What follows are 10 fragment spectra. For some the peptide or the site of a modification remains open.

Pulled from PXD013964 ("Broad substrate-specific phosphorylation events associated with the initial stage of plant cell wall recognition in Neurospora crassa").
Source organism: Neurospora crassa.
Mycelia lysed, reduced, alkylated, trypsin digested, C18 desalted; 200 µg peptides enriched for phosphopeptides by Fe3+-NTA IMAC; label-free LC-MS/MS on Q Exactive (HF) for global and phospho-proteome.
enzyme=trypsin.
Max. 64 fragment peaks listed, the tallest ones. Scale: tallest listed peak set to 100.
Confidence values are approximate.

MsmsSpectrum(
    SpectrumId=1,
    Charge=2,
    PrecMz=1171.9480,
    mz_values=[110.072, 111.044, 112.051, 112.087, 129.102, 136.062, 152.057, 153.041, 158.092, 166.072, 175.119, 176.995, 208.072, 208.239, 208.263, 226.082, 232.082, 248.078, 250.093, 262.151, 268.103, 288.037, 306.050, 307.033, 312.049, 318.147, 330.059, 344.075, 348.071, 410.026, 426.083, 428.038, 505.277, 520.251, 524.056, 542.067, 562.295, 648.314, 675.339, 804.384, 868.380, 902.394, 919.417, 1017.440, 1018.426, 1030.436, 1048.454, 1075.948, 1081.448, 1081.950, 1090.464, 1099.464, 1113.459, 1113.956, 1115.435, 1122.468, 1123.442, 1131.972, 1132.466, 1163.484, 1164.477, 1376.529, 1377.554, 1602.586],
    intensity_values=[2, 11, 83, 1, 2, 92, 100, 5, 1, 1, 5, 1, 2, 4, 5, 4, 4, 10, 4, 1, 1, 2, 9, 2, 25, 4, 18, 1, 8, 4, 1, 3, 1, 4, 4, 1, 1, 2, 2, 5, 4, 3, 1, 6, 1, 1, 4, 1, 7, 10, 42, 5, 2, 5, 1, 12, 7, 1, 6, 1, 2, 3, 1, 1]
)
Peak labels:
m/z 175.119: y1
m/z 262.151: y2
m/z 505.277: y5
m/z 868.380: y8
m/z 520.251: b4
m/z 648.314: b5
m/z 1115.435: b9
m/z 158.092: y1-NH3
m/z 675.339: y7-CH4SO
m/z 804.384: y8-CH4SO
m/z 919.417: y9-CH4SO
m/z 1048.454: y10-CH4SO
m/z 1163.484: y11-CH4SO
m/z 902.394: b8-H3PO4
m/z 1017.440: b9-H3PO4
m/z 1132.466: b10-H3PO4
m/z 1376.529: b12-H3PO4
m/z 1122.468: p-H3PO4++
m/z 112.087: immonium R-NH3
m/z 1164.477: y11-CH4SO iso1
Proposed peptide: RYAEQQGS[Phospho]DDEDESM[Oxidation]GVSSR isolated at M+1
Confidence: 90%
Runners-up: none
Backbone bonds with an ion: 7 of 19 | Protein: Casein kinase II subunit beta-1 (ckb-1, Q8TG12) | Location: 284-303 | Taxon: Neurospora crassa | Order not fixed by the main ion series: R1-E4, Q6-D9, D10-D12, E13-M15, G16-S18

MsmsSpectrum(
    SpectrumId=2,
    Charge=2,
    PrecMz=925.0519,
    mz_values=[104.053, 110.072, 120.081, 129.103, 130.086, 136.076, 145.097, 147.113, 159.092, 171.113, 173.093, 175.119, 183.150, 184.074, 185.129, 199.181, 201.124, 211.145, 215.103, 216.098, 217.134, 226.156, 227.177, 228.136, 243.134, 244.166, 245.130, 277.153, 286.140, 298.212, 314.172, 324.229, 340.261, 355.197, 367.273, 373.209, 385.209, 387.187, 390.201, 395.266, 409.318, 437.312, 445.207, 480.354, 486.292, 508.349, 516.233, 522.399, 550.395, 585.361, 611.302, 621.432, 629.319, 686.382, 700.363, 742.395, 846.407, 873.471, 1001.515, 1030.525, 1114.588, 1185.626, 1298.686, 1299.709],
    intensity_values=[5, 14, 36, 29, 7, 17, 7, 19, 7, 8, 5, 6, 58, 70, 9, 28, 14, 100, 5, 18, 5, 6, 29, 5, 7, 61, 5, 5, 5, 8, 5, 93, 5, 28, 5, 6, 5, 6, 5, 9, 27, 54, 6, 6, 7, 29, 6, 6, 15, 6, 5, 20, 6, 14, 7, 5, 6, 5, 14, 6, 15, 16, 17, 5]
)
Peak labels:
m/z 147.113: y1
m/z 244.166: y2
m/z 373.209: y3
m/z 486.292: y4
m/z 585.361: y5
m/z 1001.515: y9
m/z 1114.588: y10
m/z 1185.626: y11
m/z 227.177: b2
m/z 324.229: b3
m/z 437.312: b4
m/z 550.395: b5
m/z 129.103: y1-H2O
m/z 130.086: y1-NH3
m/z 226.156: y2-H2O
m/z 355.197: y3-H2O
m/z 199.181: a2
m/z 409.318: a4
m/z 522.399: a5
m/z 298.212: int. LLA
m/z 314.172: int. ALE
m/z 340.261: int. LLL
m/z 385.209: int. ALEA
m/z 387.187: int. ATDV
m/z 508.349: int. PLLLA
m/z 621.432: int. PLLLAL
Proposed peptide: LLPLLLALEATDVLEPK isolated at M+1
Confidence: 99%
Runners-up: none
Backbone bonds with an ion: 12 of 16 | Protein: Nucleolar 27S pre-rRNA processing Urb2/Npa2 C-terminal domain-containing protein (NCU06496, Q7RYH9) | Location: 964-980 | Taxon: Neurospora crassa | Order not fixed by the main ion series: E9-D12

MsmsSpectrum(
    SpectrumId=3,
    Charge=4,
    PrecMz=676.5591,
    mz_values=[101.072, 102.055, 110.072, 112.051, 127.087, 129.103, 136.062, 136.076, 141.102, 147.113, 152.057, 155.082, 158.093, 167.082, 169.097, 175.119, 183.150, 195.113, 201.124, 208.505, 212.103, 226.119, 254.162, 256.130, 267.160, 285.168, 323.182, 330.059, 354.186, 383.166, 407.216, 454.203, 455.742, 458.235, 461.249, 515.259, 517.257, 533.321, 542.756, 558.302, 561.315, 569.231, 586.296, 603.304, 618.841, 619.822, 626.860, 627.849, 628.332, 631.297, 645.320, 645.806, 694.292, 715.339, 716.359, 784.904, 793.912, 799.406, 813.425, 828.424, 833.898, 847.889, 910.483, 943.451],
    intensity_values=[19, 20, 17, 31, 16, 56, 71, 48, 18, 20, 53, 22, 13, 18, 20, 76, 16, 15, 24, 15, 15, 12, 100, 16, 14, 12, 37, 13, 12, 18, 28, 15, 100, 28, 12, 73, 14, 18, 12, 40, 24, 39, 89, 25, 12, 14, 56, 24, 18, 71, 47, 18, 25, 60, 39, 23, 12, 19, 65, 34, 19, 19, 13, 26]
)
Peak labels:
m/z 175.119: y1
m/z 461.249: y4
m/z 558.302: y5
m/z 813.425: y8
m/z 407.216: y8++
m/z 910.483: y9
m/z 455.742: y9++
m/z 285.168: b2
m/z 158.093: y1-NH3
m/z 267.160: b2-H2O
m/z 354.186: b3-H3PO4
m/z 517.257: b4-H3PO4
m/z 694.292: b11-H3PO4++
m/z 847.889: b14-H3PO4++
m/z 256.130: int. PAS
m/z 101.072: immonium Q
m/z 102.055: immonium E
m/z 136.076: immonium Y
Proposed peptide: RQS[Phospho]YYEAS[Phospho]PRSPPLPPASPSAQR isolated at M+1
Confidence: 30%
Runners-up: RQS[Phospho]YY[Phospho]EASPRSPPLPPASPSAQR isolated at M+1 (prob. 30%); RQS[Phospho]YYEASPRS[Phospho]PPLPPASPSAQR isolated at M+1 (prob. 15%); RQSYY[Phospho]EAS[Phospho]PRSPPLPPASPSAQR isolated at M+1 (prob. 10%)
Too few site-determining ions to place the modification firmly.
Protein: SH3 domain-containing protein (NCU07012, Q7S8D4) | Location: 689-711 | Taxon: Neurospora crassa

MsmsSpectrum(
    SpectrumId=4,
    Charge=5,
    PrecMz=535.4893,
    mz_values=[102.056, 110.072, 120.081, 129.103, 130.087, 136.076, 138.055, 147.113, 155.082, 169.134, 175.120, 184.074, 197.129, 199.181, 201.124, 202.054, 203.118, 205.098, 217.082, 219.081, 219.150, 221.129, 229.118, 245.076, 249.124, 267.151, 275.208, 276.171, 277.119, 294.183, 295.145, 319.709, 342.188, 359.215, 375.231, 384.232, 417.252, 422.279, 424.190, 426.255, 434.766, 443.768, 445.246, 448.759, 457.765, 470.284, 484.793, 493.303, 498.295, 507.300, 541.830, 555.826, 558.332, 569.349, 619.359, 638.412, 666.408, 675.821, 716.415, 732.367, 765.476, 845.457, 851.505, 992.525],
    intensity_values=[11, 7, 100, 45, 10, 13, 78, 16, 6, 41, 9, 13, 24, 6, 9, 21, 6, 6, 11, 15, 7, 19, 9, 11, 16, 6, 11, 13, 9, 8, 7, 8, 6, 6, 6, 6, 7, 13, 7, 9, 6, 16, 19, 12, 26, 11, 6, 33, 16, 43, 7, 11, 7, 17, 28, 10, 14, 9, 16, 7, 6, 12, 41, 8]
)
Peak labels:
m/z 147.113: y1
m/z 275.208: y2
m/z 422.279: y3
m/z 569.349: y4
m/z 716.415: y5
m/z 845.457: y6
m/z 992.525: y7
m/z 675.821: y10++
m/z 732.367: y11++
m/z 342.188: b3
m/z 470.284: b4
m/z 666.408: b6
m/z 384.232: b7++
m/z 457.765: b8++
m/z 507.300: b9++
m/z 555.826: b10++
m/z 129.103: y1-H2O
m/z 130.087: y1-NH3
m/z 448.759: b8-H2O++
m/z 498.295: b9-H2O++
m/z 638.412: a6
m/z 424.190: int. FEF
m/z 445.246: int. PVTF
m/z 102.056: immonium E
m/z 120.081: immonium F
Proposed peptide: RGQKPVTFVPVLDENFEFFFKK isolated at M+1
Confidence: 99%
Runners-up: none
Backbone bonds with an ion: 16 of 21 | Protein: Fatty acid synthase subunit beta (cel-2, V5IMJ4) | Location: 1024-1045 | Taxon: Neurospora crassa | Order not fixed by the main ion series: R1-Q3, P5-V6, D13-N15

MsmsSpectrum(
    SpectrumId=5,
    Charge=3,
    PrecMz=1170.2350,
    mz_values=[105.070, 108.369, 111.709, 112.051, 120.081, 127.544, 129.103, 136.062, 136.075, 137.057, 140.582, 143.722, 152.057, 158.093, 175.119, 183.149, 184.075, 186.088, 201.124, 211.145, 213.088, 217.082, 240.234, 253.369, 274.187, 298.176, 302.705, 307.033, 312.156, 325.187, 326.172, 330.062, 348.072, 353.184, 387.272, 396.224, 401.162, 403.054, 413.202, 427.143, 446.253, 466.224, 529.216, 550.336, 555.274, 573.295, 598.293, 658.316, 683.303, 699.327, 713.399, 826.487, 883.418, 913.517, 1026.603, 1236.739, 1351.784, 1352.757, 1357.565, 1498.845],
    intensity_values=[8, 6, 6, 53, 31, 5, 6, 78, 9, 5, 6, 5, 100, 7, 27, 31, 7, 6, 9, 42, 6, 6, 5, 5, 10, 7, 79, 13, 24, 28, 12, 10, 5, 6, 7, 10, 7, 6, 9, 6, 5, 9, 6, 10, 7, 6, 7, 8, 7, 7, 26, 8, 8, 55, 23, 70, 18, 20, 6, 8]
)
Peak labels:
m/z 175.119: y1
m/z 274.187: y2
m/z 387.272: y3
m/z 550.336: y4
m/z 713.399: y5
m/z 826.487: y6
m/z 913.517: y7
m/z 1026.603: y8
m/z 1236.739: y10
m/z 1351.784: y11
m/z 1498.845: y12
m/z 217.082: b2
m/z 573.295: b6
m/z 158.093: y1-NH3
m/z 312.156: b3-H2O
m/z 413.202: b4-H2O
m/z 555.274: b6-H2O
m/z 326.172: int. DPL
m/z 120.081: immonium F
m/z 136.075: immonium Y
Proposed peptide: DTLTAAS[Phospho]SEGLSLGDDPLN[Deamidated]AFDPLISIYYLVR isolated at M+1
Confidence: 30%
Runners-up: DTLTAAS[Phospho]SEGLSLGDDPLNAFDPLISIYYLVR isolated at M+2 (prob. 25%); DTLTAASS[Phospho]EGLSLGDDPLNAFDPLISIYYLVR isolated at M+2 (prob. 15%); DTLTAASSEGLS[Phospho]LGDDPLNAFDPLISIYYLVR isolated at M+2 (prob. 10%); none of these (prob. 20%)

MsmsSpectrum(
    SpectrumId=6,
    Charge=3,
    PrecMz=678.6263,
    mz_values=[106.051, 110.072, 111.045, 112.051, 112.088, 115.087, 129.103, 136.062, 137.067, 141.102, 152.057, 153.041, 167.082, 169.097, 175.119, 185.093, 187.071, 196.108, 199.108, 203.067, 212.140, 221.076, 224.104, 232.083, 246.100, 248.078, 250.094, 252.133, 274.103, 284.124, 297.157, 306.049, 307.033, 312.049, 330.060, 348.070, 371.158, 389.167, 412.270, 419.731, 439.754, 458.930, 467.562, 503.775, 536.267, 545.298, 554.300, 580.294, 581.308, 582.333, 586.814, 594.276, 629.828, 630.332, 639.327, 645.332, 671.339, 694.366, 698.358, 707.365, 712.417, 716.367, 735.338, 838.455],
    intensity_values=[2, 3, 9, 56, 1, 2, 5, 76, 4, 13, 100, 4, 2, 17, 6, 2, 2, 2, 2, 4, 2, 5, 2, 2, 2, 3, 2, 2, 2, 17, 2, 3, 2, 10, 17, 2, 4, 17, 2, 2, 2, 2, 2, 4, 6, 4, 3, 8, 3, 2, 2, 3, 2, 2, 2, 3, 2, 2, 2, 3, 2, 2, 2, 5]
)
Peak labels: none made
Proposed peptide: unknown

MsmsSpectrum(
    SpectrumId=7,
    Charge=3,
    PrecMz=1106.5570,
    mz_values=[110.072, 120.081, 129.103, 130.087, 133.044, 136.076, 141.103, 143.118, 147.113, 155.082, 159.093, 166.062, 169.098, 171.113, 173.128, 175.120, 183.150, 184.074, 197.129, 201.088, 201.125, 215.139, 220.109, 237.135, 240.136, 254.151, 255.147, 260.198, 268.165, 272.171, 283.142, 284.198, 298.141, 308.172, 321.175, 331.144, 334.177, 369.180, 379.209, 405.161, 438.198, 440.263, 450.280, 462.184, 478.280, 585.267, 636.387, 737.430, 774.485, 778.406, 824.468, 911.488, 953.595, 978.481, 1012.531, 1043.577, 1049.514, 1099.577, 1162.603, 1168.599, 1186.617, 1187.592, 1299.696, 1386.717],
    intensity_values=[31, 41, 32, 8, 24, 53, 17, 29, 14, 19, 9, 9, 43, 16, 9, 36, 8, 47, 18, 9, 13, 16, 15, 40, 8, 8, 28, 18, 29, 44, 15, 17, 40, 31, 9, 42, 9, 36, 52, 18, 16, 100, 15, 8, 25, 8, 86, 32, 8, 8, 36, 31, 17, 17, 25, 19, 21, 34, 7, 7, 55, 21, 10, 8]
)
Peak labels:
m/z 175.120: y1
m/z 272.171: y2
m/z 440.263: y4
m/z 636.387: y6
m/z 737.430: y7
m/z 824.468: y8
m/z 911.488: y9
m/z 1012.531: y10
m/z 1099.577: y11
m/z 1186.617: y12
m/z 1299.696: y13
m/z 1386.717: y14
m/z 171.113: b2
m/z 284.198: b3
m/z 255.147: y2-NH3
m/z 1168.599: y12-H2O
m/z 143.118: a2
m/z 141.103: int. PA-CO
m/z 169.098: int. PA
m/z 173.128: int. SI-CO
m/z 197.129: int. PV
m/z 201.088: int. AE
m/z 201.125: int. SI
m/z 215.139: int. IT
m/z 268.165: int. VPA
m/z 298.141: int. PAE
m/z 369.180: int. PAEA
m/z 120.081: immonium F
Proposed peptide: GIITDDAFDSITSLLPAEASLSSTSSTPVPAPR isolated at M+1
Confidence: 90%
Runners-up: none
Backbone bonds with an ion: 14 of 32 | Protein: Class E vacuolar protein-sorting machinery protein HSE1 (NCU00696, Q7SHV8) | Location: 30-62 | Taxon: Neurospora crassa | Order not fixed by the main ion series: G1-I2, T4-A19, P28-V29, P30-A31

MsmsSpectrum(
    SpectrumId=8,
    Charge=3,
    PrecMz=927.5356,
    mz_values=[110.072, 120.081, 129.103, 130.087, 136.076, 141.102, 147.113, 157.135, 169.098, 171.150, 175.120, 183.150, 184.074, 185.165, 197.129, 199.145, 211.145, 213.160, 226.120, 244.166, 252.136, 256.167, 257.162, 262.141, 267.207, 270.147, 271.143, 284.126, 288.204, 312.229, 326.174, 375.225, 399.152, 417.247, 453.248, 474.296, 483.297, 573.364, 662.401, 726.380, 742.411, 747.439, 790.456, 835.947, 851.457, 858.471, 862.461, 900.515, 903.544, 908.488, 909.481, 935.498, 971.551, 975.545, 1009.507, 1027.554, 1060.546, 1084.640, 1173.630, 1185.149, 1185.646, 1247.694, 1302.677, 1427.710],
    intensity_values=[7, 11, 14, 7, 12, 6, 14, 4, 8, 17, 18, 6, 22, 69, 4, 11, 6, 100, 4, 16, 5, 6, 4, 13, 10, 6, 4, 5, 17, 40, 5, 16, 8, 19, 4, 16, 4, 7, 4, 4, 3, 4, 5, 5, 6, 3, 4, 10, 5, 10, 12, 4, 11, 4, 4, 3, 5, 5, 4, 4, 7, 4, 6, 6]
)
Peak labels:
m/z 147.113: y1
m/z 262.141: y2
m/z 375.225: y3
m/z 474.296: y4
m/z 573.364: y5
m/z 900.515: y9
m/z 971.551: y10
m/z 1084.640: y11
m/z 1247.694: y12
m/z 1185.149: y25++
m/z 213.160: b2
m/z 312.229: b3
m/z 129.103: y1-H2O
m/z 130.087: y1-NH3
m/z 185.165: a2
m/z 171.150: int. VV-CO
m/z 199.145: int. VV
m/z 256.167: int. VVG
m/z 271.143: int. GNV
m/z 110.072: immonium H
m/z 136.076: immonium Y
m/z 1185.646: y25++ iso1
Proposed peptide: VIVVGGGLSGLSAAHTIYLAGGNVVVLDK isolated at M+1
Confidence: 90%
Runners-up: none
Backbone bonds with an ion: 12 of 28 | Protein: fumarate reductase (NADH) (NCU02580, Q7SHN7) | Location: 5-33 | Taxon: Neurospora crassa | Order not fixed by the main ion series: V1-I2, G5-I17, G21-V24

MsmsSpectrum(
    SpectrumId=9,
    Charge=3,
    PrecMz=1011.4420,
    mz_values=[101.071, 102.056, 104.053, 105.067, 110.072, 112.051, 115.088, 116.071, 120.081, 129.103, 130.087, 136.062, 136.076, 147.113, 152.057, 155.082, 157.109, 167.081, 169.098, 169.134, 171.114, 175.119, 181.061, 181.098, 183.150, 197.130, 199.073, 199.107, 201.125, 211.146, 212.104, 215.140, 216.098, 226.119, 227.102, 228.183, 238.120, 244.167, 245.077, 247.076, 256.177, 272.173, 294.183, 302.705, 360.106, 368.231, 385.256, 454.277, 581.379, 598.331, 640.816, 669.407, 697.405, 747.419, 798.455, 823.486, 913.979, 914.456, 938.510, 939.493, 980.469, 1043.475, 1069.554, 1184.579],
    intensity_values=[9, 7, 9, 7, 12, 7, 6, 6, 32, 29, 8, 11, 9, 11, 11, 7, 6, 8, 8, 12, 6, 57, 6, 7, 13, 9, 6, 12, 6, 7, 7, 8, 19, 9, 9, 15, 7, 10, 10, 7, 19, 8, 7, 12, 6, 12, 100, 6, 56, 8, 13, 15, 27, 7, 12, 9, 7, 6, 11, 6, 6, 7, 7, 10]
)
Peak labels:
m/z 175.119: y1
m/z 385.256: y3
m/z 581.379: y5
m/z 823.486: y7
m/z 938.510: y8
m/z 1069.554: y9
m/z 1184.579: y10
m/z 256.177: b2
m/z 454.277: b4
m/z 598.331: b6
m/z 697.405: b7
m/z 798.455: b8
m/z 157.109: y1-H2O
m/z 368.231: y3-NH3
m/z 120.081: b2-NH3++
m/z 228.183: a2
m/z 669.407: a7
m/z 169.134: int. VP-CO
m/z 171.114: int. PT-CO
m/z 181.098: int. PT-H2O
m/z 183.150: int. PI-CO
m/z 197.130: int. VP
m/z 199.107: int. PT
m/z 201.125: int. VT
m/z 211.146: int. PI
m/z 226.119: int. QP
m/z 245.077: int. DE
m/z 247.076: int. DM
m/z 294.183: int. PVP
m/z 360.106: int. DED
m/z 101.071: immonium Q
m/z 102.056: immonium E
m/z 104.053: immonium M
Proposed peptide: RVPTSGVTFS[Phospho]DEDEDMDMDNQPVPIR isolated at M+2
Confidence: 85%
Runners-up: RVPTSGVT[Phospho]FSDEDEDMDMDNQPVPIR isolated at M+2 (prob. 5%)
Too few site-determining ions to place the modification firmly.
Backbone bonds with an ion: 12 of 25 | Protein: Double-strand break repair protein mus-23 (mus-23, Q9C291) | Location: 570-595 | Taxon: Neurospora crassa | Order not fixed by the main ion series: R1-V2, P3-T4, S5-G6, F9-M16, N20-Q21, P22-V23, P24-I25

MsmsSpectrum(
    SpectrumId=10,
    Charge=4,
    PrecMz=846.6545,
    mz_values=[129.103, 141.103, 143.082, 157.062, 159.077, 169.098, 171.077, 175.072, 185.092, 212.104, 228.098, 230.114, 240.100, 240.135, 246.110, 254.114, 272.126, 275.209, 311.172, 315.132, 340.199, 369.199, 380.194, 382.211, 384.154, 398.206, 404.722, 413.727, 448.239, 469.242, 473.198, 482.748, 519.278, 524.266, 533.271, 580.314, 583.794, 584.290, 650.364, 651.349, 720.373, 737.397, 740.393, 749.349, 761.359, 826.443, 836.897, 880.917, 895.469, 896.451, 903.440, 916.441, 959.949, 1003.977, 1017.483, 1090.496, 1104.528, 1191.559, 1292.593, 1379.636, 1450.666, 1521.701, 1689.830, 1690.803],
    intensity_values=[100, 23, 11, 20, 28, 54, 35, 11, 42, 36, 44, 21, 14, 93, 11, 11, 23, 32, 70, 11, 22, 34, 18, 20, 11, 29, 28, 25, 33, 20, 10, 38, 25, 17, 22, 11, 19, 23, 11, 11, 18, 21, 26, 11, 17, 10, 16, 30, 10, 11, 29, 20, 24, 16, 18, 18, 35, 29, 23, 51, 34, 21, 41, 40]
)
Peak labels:
m/z 275.209: y2
m/z 519.278: y4
m/z 903.440: y8
m/z 1017.483: y9
m/z 1104.528: y10
m/z 1191.559: y11
m/z 1292.593: y12
m/z 1379.636: y13
m/z 1450.666: y14
m/z 1521.701: y15
m/z 761.359: y15++
m/z 880.917: y18++
m/z 916.441: y19++
m/z 959.949: y20++
m/z 1090.496: y23++
m/z 230.114: b2
m/z 826.443: b9
m/z 413.727: b9++
m/z 129.103: y1-H2O
m/z 836.897: y17-NH3++
m/z 212.104: b2-H2O
m/z 340.199: b3-H2O
m/z 580.314: b6-NH3
m/z 650.364: b7-H2O
m/z 651.349: b7-NH3
m/z 737.397: b8-H2O
m/z 369.199: b8-H2O++
m/z 404.722: b9-H2O++
m/z 895.469: b10-H2O
m/z 896.451: b10-NH3
m/z 448.239: b10-H2O++
m/z 141.103: int. PA-CO
m/z 143.082: int. AA
m/z 157.062: int. SS-H2O
m/z 159.077: int. AS
m/z 169.098: int. PA
m/z 175.072: int. SS
m/z 228.098: int. SAS-H2O
m/z 240.135: int. PAA
m/z 246.110: int. SAS
m/z 311.172: int. PAAA
m/z 398.206: int. PAAAS
m/z 469.242: int. PAAASA
Proposed peptide: QTKPAAASASSTTSSSSAAPAAASTSSNGPTEEDKK isolated at M+2
Confidence: 90%
Runners-up: none
Backbone bonds with an ion: 16 of 35 | Protein: Hsc70 cochaperone (NCU10273, A7UWE4) | Location: 75-110 | Taxon: Neurospora crassa | Order not fixed by the main ion series: Q1-T2, K3-A9, S10-T13, A19-A21, G29-E32, E33-D34